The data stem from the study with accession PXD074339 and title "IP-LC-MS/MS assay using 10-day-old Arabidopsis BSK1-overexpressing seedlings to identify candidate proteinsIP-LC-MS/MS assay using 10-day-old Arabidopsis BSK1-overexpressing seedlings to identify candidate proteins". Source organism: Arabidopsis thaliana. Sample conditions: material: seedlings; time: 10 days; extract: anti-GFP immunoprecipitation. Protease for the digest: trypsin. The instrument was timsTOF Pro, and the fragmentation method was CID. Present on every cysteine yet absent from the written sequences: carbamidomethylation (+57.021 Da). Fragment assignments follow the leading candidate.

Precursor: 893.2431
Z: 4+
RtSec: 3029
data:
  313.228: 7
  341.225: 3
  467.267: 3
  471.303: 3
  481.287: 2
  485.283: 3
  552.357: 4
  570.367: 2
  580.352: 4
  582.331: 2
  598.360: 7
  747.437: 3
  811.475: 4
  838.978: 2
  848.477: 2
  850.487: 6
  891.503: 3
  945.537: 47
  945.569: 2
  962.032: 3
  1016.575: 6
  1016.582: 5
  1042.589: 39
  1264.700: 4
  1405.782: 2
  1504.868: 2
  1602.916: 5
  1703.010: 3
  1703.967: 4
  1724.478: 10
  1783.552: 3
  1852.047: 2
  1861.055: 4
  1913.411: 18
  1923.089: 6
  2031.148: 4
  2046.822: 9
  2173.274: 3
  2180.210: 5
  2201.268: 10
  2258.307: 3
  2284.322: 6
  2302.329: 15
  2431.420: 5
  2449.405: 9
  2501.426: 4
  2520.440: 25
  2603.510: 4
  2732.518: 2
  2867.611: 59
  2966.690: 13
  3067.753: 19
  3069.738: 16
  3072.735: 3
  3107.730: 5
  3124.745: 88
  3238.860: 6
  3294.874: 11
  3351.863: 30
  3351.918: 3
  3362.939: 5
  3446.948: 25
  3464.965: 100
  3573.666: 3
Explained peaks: nothing assigned
Potential peptides: unknown
Neutral mass: 3568.943 Da